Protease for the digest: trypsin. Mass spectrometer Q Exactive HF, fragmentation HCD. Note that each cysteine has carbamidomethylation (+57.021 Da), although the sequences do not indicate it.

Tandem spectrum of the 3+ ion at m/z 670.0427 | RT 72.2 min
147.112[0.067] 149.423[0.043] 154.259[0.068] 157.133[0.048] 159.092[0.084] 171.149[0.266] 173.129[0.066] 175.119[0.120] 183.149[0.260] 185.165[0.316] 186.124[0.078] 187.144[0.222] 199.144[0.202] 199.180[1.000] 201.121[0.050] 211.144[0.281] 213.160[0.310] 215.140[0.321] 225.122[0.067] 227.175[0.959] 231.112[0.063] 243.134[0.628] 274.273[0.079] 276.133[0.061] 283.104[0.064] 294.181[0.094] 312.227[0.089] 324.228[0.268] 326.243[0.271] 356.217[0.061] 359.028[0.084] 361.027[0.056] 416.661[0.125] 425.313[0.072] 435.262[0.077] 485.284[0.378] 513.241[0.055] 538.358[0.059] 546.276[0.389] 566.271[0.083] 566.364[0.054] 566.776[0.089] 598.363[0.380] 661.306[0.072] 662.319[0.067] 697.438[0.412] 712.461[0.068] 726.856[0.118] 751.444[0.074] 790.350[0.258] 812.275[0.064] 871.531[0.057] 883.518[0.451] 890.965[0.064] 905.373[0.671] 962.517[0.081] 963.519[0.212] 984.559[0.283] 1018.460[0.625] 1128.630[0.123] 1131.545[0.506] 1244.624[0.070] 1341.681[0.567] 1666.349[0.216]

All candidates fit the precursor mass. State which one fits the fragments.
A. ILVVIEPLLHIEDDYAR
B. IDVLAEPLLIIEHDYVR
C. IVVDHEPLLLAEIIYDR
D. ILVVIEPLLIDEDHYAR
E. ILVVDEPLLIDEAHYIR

The answer is D.

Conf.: near certain
Ion assignments: 199.180 a2, 227.175 b2, 905.373 y7, 1018.460 y8, 1341.681 y11, 1131.545 y9, 546.276 y4, 185.165 internal LV-CO, 213.160 internal LV, 211.144 internal PL, 326.243 b3, 324.228 internal PLL, 171.149 internal VV-CO, 183.149 internal PL-CO, 790.350 y6, 199.144 internal VV, 175.119 y1, 726.856 y12-H2O(2+), 566.776 y9(2+) isotope, 312.227 internal LVV, 566.271 y9(2+), 425.313 b4, 661.306 y5, 1244.624 y10
Probably co-isolated: LELTWVLPNVR, charge 2, m/z 670.39; its peaks: 243.134 b2, 356.217 b3, 485.284 y4, 598.363 y5, 697.438 y6, 883.518 y7, 984.559 y8